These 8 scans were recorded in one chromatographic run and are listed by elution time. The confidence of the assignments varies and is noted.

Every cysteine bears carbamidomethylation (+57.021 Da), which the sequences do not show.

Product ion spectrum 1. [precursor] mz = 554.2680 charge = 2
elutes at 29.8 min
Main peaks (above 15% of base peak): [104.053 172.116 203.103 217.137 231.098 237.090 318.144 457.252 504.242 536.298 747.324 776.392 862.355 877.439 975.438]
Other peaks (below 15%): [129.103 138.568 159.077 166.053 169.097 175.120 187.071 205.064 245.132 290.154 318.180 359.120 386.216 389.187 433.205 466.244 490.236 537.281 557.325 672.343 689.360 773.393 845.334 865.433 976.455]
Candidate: TETSSDALQR
Confidence: good
Calculated mass: 1106.5204 Da; Error: +1.0 ppm; Intensity explained: 18%; Neutral mass: 1106.521 Da; Residues whose order the peaks leave open: T1-E2, S5-Q9
Peak annotations:
- 175.12: y1+
- 689.36: y6+
- 776.39: y7+
- 877.44: y8+
- 231.10: b2+
- 203.10: a2+

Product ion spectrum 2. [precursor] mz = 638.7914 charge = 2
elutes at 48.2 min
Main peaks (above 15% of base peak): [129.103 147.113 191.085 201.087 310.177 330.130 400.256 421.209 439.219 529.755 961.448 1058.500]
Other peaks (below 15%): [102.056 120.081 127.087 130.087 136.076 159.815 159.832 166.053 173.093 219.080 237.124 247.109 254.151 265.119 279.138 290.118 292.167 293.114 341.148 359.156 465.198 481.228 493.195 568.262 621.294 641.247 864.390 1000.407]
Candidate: M[+15.9949]APPTDDDLSAK
Confidence: good
Calculated mass: 1275.5653 Da; Error: +2.3 ppm; Intensity explained: 32%; Neutral mass: 1275.568 Da; Residues whose order the peaks leave open: M1-A2, T5-A11
Peak annotations:
- 147.11: y1+
- 864.39: y8+
- 961.45: y9+
- 481.23: y9++
- 1058.50: y10+
- 529.76: y10++
- 219.08: b2+
- 129.10: y1-H2O+
- 130.09: y1-NH3+
- 400.26: y4-H2O+
- 191.09: a2+

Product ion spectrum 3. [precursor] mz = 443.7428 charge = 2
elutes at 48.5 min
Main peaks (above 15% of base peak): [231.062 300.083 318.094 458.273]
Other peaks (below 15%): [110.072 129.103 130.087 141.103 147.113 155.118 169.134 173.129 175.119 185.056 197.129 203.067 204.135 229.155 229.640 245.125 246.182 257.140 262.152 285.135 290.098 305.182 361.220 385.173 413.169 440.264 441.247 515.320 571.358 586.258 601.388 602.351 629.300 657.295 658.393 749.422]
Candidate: HFSPLTGK
Confidence: good
Calculated mass: 885.4709 Da; Error: +0.2 ppm; Intensity explained: 15%; Neutral mass: 885.471 Da; Residues whose order the peaks leave open: P4-L5
Peak annotations:
- 147.11: y1+
- 204.14: y2+
- 305.18: y3+
- 515.32: y5+
- 602.35: y6+
- 749.42: y7+
- 285.14: b2+
- 129.10: y1-H2O+
- 130.09: y1-NH3+
- 257.14: a2+
- 110.07: Imm-H
Probably co-isolated: DDSIPVSR/2 at m/z 444.72, with y1+ 175.12, b2+ 231.06, y2+ 262.15, b3+ 318.09, y3+ 361.22, y4+ 458.27, y5+ 571.36, y6+ 658.39

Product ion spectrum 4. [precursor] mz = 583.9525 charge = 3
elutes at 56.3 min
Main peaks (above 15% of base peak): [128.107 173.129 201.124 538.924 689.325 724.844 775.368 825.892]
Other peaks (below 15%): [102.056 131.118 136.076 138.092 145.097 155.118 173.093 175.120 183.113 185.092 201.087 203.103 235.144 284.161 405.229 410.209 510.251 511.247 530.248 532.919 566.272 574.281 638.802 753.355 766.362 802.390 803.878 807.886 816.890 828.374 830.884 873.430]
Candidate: VTTATEQAEREEVMR
Confidence: firm
Calculated mass: 1748.8363 Da; Error: -0.4 ppm; Intensity explained: 77%; Neutral mass: 1748.836 Da; Residues whose order the peaks leave open: R10-E12, V13-M14
Peak annotations:
- 175.12: y1+
- 405.23: y3+
- 410.21: y6++
- 510.25: y8++
- 574.28: y9++
- 638.80: y10++
- 689.33: y11++
- 724.84: y12++
- 775.37: y13++
- 825.89: y14++
- 201.12: b2+
- 802.39: b8+
- 766.36: y13-H2O++
- 816.89: y14-H2O++
- 183.11: b2-H2O+
- 284.16: b3-H2O+
- 173.13: a2+
- 145.10: internal TA-CO
- 173.09: internal TA
- 185.09: internal TT-H2O
- 201.09: internal AE
- 203.10: internal TT
- 102.06: Imm-E

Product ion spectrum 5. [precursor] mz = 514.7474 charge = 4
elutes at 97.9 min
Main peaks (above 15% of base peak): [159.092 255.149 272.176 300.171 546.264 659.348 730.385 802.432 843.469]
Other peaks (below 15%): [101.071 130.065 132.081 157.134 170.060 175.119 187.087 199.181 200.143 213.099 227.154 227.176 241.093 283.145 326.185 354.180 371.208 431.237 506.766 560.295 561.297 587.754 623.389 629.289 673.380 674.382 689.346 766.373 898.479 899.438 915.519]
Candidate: LTDHLDAVQSSLM[+15.9949]GHMER
Confidence: tentative
Neutral mass: 2054.960 Da
Peak annotations:
- 175.12: y1+
- 629.29: y5+
- 766.37: b7+
- 587.75: y10-NH3++
- 101.07: Imm-Q
Probably co-isolated: WLAIDANAR/2 at m/z 515.28, with b2+ 300.17, b3+ 371.21, y4+ 431.24, y5+ 546.26, y6+ 659.35, y7+ 730.39, y8+ 843.47

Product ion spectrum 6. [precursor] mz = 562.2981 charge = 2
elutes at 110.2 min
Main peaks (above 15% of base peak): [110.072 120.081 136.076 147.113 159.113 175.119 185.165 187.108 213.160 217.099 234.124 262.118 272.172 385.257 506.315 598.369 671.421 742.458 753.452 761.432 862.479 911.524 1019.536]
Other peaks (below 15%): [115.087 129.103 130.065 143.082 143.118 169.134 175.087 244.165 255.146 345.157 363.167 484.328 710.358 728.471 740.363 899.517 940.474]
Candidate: NFTYNVLPR
Confidence: firm
Calculated mass: 1122.5822 Da; Error: -0.5 ppm; Intensity explained: 58%; Neutral mass: 1122.582 Da; Residues whose order the peaks leave open: N1-F2
Peak annotations:
- 175.12: y1+
- 272.17: y2+
- 385.26: y3+
- 484.33: y4+
- 598.37: y5+
- 761.43: y6+
- 862.48: y7+
- 262.12: b2+
- 363.17: b3+
- 255.15: y2-NH3+
- 345.16: b3-H2O+
- 234.12: a2+
- 185.17: internal VL-CO
- 213.16: internal VL
- 120.08: Imm-F
- 136.08: Imm-Y

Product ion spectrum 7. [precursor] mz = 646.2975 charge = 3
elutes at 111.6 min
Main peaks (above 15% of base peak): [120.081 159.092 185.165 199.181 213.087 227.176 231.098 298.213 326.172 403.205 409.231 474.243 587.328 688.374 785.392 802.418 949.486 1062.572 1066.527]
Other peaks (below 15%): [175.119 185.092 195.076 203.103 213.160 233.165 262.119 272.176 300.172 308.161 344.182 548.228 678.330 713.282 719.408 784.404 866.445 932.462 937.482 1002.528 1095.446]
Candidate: VLWLSENPCCGPDPHR
Confidence: good
Calculated mass: 1935.8720 Da; Error: -0.7 ppm; Intensity explained: 15%; Neutral mass: 1935.871 Da; Residues whose order the peaks leave open: V1-L2, W3-L4, S5-N7, P8-C10, G11-D13, P14-H15
Peak annotations:
- 175.12: y1+
- 409.23: y3+
- 678.33: y6+
- 1095.45: y9+
- 548.23: y9++
- 713.28: y12++
- 213.16: b2+
- 185.17: a2+
- 159.09: Imm-W
Probably co-isolated: ETLFNTLANNR/2 at m/z 646.83, with b2+ 231.10, b3+ 344.18, y3+ 403.21, y4+ 474.24, y5+ 587.33, y6+ 688.37, y7+ 802.42, y8+ 949.49, y9+ 1062.57

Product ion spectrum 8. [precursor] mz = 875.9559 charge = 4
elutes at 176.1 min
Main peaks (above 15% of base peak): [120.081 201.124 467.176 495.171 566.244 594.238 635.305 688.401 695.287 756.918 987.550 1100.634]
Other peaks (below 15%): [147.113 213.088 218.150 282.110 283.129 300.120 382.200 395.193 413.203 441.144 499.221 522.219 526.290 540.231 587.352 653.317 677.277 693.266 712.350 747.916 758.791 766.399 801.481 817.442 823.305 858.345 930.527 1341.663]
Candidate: LVEGTINPGETCLIIEDVVTSGSSVLETAEVLR
Confidence: tentative
Neutral mass: 3499.794 Da
Peak annotations:
- 587.35: y5+
- 688.40: y6+
- 817.44: y7+
- 930.53: y8+

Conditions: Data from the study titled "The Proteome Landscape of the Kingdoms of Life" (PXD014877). Experimental condition: organism: Gallus gallus; fraction: high-pH fraction 7. The proteins had been digested by trypsin. Instrument: Q Exactive; fragmentation: HCD.